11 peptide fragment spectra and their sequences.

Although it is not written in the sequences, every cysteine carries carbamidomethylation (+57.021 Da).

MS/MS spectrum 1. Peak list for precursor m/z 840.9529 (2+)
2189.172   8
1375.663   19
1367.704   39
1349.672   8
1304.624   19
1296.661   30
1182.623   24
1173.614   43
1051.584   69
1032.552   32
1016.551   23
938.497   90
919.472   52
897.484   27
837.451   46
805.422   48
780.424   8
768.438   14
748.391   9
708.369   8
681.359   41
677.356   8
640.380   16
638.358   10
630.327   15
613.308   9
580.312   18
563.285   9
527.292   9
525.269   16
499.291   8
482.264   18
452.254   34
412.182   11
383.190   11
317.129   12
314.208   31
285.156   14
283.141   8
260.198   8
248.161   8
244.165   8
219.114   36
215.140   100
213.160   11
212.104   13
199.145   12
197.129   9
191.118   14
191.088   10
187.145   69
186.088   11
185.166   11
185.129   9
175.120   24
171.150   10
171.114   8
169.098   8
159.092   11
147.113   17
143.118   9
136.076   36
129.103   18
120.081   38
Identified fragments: y1 147.113; y2 248.161; y4 452.254; y5 580.312; y6 681.359; y7 780.424; y8 837.451; y9 938.497; y10 1051.584; y11 1182.623; y12 1296.661; y13 1367.704; b2 215.140; b3 314.208; b5 499.291; b6 630.327; y1-H2O 129.103; y5-NH3 563.285; b2-H2O 197.129; b5-NH3 482.264; b6-NH3 613.308; a2 187.145; internal VA-CO 143.118; internal VA 171.114; internal LV-CO 185.166; internal AN 186.088; internal LV 213.160; internal VAN 285.156; internal ANM 317.129; immonium F 120.081
Suggested sequence: TLVANMITGVTQGFTK [secure, 99%]

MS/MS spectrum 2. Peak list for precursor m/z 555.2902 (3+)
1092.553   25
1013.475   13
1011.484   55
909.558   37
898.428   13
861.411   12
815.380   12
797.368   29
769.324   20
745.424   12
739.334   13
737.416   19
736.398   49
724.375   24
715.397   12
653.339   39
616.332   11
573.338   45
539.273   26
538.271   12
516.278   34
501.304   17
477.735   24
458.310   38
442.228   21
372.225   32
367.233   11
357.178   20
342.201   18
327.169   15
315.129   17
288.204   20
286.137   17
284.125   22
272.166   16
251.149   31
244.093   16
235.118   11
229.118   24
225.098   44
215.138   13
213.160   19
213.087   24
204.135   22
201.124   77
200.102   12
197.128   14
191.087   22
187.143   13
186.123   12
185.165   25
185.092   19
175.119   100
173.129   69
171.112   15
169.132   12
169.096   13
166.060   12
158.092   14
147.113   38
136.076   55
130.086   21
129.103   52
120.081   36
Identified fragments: y1 175.119; y4 458.310; y5 573.338; y6 736.398; b2 251.149; b8 815.380; y1-NH3 158.092; b8-H2O 797.368; internal GDA 244.093; immonium Y 136.076
Suggested sequence: LHPHGDASIYDALVR [probable, 90%]

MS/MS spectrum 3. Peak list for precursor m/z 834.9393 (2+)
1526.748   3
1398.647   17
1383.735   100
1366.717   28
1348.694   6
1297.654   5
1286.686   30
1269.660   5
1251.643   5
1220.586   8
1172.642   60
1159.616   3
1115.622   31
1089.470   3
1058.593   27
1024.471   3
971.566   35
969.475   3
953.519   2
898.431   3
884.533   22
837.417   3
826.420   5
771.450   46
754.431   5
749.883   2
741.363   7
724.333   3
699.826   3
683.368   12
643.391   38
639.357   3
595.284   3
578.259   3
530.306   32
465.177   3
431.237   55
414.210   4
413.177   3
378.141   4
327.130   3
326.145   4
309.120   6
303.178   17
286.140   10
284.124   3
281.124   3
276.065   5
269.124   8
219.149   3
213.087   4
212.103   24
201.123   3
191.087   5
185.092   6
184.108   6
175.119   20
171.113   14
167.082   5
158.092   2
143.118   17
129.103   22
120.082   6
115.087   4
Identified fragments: y1 175.119; y2 303.178; y3 431.237; y4 530.306; y5 643.391; y6 771.450; y7 884.533; y8 971.566; y9 1058.593; y10 1115.622; y11 1172.642; y12 1286.686; y13 1383.735; y14²⁺ 749.883; b2 171.113; b3 286.140; b10 898.431; y1-NH3 158.092; y3-NH3 414.210; y12-NH3 1269.660; y13-H2O²⁺ 683.368; b14-H2O 1348.694; a2 143.118; p-NH3²⁺ 826.420; internal PN-CO 184.108; internal DP-CO 185.092; internal SL 201.123; internal PN 212.103; internal DP 213.087; internal PNG 269.124; internal PNGG 326.145; internal DPN 327.130; internal PNGGS 413.177
Suggested sequence: GLDPNGGSSLQLVQQR [secure, 99%]

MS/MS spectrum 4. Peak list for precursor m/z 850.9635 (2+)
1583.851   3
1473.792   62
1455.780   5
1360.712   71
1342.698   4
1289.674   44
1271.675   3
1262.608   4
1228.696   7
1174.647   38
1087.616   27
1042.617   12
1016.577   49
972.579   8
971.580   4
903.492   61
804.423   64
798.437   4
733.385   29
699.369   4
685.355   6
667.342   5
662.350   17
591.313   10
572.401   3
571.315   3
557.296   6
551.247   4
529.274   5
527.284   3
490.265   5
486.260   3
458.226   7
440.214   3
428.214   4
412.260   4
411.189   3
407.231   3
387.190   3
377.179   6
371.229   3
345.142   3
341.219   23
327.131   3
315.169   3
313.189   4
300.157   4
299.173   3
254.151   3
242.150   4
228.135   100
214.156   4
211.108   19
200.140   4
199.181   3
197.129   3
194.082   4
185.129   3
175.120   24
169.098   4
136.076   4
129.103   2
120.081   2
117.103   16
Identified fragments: y1 175.120; y3 377.179; y4 490.265; y5 591.313; y6 662.350; y7 733.385; y8 804.423; y9 903.492; y10 1016.577; y11 1087.616; y12 1174.647; y13 1289.674; y14 1360.712; y15 1473.792; b2 228.135; b3 341.219; b4 412.260; b5 527.284; b7 685.355; b8 798.437; y13-H2O 1271.675; y14-H2O 1342.698; y15-H2O 1455.780; y16-H2O 1583.851; b2-NH3 211.108; b7-H2O 667.342; a2 200.140; internal IA 185.129; internal QI-CO 214.156; internal QI 242.150; internal IAD 300.157; internal QIA 313.189; internal AAAT 315.169; internal ADSA 345.142; internal SALV 371.229; internal IADS 387.190; internal QIAD 428.214
Suggested sequence: VQIADSALVAAATLSDR [secure, 99%]

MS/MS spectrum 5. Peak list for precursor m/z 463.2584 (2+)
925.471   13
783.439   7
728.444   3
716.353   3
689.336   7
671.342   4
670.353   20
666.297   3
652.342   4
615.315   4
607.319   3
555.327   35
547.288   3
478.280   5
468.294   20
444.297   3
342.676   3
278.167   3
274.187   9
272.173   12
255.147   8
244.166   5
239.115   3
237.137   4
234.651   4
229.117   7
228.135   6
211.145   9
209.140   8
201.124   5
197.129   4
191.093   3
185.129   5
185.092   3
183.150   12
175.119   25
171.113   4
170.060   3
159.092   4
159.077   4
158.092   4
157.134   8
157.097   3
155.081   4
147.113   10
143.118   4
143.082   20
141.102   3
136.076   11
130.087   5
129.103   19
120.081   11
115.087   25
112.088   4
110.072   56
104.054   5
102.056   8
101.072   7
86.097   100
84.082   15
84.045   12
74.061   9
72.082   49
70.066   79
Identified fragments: y1 175.119; y2 272.173; y4 468.294; y4²⁺ 234.651; y5 555.327; y5²⁺ 278.167; y6 670.353; y7 783.439; b2 143.082; y1-NH3 158.092; y2-NH3 255.147; y6-H2O 652.342; a2 115.087; internal SP-CO 157.097; internal AL-CO 157.134; internal SP 185.092; internal AL 185.129; internal PV 197.129; internal LD-CO 201.124; internal LD 229.117; immonium P 70.066; immonium V 72.082; immonium L/I 86.097; immonium R-NH3 112.088
Suggested sequence: AALDSPVPR [secure, 99%]

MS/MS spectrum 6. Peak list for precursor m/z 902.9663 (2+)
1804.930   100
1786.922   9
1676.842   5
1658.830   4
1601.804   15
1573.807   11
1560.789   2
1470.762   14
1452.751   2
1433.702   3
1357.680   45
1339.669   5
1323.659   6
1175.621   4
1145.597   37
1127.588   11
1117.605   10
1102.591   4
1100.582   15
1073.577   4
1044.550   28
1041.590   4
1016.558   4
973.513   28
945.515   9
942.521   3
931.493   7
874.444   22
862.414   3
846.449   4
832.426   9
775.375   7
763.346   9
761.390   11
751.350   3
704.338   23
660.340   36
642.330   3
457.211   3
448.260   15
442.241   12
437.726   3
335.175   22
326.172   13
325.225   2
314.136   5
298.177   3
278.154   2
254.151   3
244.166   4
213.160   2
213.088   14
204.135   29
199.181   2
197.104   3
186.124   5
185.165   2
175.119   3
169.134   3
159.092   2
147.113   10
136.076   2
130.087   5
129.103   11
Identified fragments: y1 147.113; y2 204.135; y3 335.175; y4 448.260; y6 660.340; y7 761.390; y8 832.426; y9 931.493; b4 442.241; b6 704.338; b7 775.375; b8 874.444; b8²⁺ 437.726; b9 973.513; b10 1044.550; b11 1145.597; b13 1357.680; b14 1470.762; b15 1601.804; b16 1658.830; y1-H2O 129.103; y1-NH3 130.087; y2-H2O 186.124; y6-H2O 642.330; y15-H2O 1573.807; b2-NH3 197.104; b11-H2O 1127.588; b13-H2O 1339.669; b14-H2O 1452.751; a8 846.449; a9 945.515; a10 1016.558; a11 1117.605; p 1804.930; internal PD 213.088; internal TPD 314.136; internal PDL 326.172; internal PDLM 457.211
Suggested sequence: GRLDFDAVVATPDLMGK [secure, 99%]

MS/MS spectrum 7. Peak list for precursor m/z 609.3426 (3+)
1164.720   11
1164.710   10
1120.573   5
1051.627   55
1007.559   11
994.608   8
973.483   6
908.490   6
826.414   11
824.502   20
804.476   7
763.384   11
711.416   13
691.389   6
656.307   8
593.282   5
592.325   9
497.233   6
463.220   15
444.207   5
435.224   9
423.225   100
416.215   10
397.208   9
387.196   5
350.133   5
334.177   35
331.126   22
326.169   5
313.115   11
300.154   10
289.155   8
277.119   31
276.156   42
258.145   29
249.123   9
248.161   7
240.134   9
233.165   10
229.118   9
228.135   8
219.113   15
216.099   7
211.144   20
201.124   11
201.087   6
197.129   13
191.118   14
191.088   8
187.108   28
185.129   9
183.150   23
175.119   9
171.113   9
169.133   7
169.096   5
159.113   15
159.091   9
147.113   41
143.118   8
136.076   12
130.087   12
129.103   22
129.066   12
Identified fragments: y1 147.113; y2 248.161; y6 711.416; y7 824.502; y9 994.608; y10 1051.627; y11 1164.710; b2 129.066; b3 216.099; b4 331.126; b5 444.207; y1-H2O 129.103; y1-NH3 130.087; b4-H2O 313.115; b6-H2O 497.233; a5 416.215; internal LGG 228.135; internal DIA 300.154
Suggested sequence: AGSDIAFLGGIINHVLTK [secure, 99%]

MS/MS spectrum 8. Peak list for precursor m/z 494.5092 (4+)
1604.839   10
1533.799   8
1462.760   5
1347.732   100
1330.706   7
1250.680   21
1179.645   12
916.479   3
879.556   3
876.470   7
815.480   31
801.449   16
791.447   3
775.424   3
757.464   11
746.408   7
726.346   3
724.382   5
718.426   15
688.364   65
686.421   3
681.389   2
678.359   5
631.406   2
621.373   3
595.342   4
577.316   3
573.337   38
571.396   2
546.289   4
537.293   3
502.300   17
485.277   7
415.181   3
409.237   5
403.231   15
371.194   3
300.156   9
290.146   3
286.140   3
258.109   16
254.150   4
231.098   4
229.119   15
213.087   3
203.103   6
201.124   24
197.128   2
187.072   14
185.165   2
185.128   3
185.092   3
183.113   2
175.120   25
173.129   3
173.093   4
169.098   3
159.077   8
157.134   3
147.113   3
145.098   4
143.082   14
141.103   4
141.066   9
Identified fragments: y1 175.120; y3 409.237; y5 537.293; y8 876.470; y10 1179.645; y11 1250.680; y12 1347.732; y13 1462.760; y14 1533.799; y15 1604.839; b2 143.082; b3 258.109; b4 371.194; y12-NH3 1330.706; internal ADL 300.156
Suggested sequence: AADLAADPAFRPELGAPHR [secure, 99%]

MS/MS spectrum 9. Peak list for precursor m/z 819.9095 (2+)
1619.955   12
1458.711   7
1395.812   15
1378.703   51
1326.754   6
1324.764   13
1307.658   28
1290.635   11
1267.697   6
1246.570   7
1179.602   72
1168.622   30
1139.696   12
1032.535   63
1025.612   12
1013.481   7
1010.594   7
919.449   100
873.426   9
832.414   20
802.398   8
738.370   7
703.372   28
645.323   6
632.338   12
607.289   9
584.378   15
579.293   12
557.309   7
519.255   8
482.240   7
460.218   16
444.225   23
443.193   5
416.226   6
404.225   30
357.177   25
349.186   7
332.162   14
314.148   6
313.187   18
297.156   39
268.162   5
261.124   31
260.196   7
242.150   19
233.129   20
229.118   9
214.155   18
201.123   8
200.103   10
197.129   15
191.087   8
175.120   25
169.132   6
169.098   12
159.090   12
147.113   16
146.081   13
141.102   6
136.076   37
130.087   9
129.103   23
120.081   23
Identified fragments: y1 175.120; y3 404.225; y4 519.255; y5 632.338; y6 703.372; y7 832.414; y8 919.449; y9 1032.535; y10 1179.602; y11 1307.658; y12 1378.703; y13²⁺ 738.370; b2 261.124; b3 332.162; b4 460.218; b5 607.289; y11-NH3 1290.635; y11-H2O²⁺ 645.323; y13-NH3 1458.711; b3-H2O 314.148; b4-NH3 443.193; a2 233.129; a5 579.293; internal PA-CO 141.102; internal PA 169.098; internal AQ 200.103; internal IS 201.123; internal ID 229.118; internal PAQ 297.156; internal IDQ 357.177; internal PAQF 444.225; internal PAQFI 557.309; immonium F 120.081; immonium Y 136.076
Suggested sequence: YPAQFISEAIDQTR [secure, 99%]

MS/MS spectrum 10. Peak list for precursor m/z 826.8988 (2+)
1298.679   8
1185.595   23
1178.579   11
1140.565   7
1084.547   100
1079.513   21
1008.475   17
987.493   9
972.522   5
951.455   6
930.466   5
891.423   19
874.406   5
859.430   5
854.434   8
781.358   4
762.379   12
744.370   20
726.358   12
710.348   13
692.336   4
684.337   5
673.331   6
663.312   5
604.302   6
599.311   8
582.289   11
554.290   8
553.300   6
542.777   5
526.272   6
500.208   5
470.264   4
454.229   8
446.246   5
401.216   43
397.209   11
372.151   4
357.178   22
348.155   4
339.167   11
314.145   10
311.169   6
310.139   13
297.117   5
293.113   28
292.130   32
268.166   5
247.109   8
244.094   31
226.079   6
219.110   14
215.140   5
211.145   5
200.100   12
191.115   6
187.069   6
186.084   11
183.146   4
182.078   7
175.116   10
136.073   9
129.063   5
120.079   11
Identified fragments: y1 182.078; y2 310.139; y9 891.423; b2 219.110; b7 604.302; b9 762.379; b10 859.430; b11 972.522; y2-H2O 292.130; y2-NH3 293.113; y9-NH3 874.406; b8-H2O 673.331; b9-H2O 744.370; b13-H2O 1140.565; a2 191.115; internal GEG 244.094; internal PLG 268.166; internal GGAQ 314.145; internal LGEG 357.178; internal PLGE 397.209; internal PLGEG 454.229; immonium F 120.079; immonium Y 136.073
Suggested sequence: FALGTGGSAPLGEGGAQY [probable, 90%]

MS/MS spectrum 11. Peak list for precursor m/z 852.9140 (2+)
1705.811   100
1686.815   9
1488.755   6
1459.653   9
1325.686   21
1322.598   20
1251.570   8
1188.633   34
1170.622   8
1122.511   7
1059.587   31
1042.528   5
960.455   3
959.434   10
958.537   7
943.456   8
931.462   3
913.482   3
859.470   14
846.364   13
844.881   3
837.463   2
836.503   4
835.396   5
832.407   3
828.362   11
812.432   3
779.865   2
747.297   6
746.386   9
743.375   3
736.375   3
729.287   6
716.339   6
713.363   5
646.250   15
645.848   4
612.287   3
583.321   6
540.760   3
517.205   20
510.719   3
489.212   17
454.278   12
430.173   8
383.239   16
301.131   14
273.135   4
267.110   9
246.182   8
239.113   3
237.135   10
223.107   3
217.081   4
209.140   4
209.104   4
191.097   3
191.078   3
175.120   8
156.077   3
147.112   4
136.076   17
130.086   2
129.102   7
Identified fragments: y1 147.112; y2 246.182; y3 383.239; y4 454.278; y5 583.321; y6 746.386; y7 859.470; y8 958.537; y9 1059.587; y10 1188.633; y11 1325.686; y12 1488.755; b2 217.081; b4 517.205; b5 646.250; b6 747.297; b7 846.364; b9 1122.511; b11 1322.598; b12 1459.653; b13²⁺ 779.865; y1-H2O 129.102; y1-NH3 130.086; y10-H2O 1170.622; b6-H2O 729.287; b7-H2O 828.362; a4 489.212; internal AH 209.104; internal HV-CO 209.140; internal HV 237.135; internal HE-CO 239.113; internal HE 267.110; internal YH-CO 273.135; internal YH 301.131; internal YHE 430.173; immonium Y 136.076
Suggested sequence: TDYHETVLYEAHVK [secure, 99%]

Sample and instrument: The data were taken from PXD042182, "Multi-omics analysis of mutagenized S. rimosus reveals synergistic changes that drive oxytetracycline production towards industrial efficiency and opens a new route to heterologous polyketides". Species: Streptomyces rimosus subsp. rimosus. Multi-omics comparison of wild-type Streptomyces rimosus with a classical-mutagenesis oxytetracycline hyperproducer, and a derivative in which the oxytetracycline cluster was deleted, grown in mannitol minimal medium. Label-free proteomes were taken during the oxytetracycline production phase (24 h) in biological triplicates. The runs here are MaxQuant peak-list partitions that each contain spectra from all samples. Cleaved with trypsin. Which instrument? Q Exactive HF. These are deconvoluted peaks, so an ion of higher charge, the precursor included, can appear at its 1+ m/z.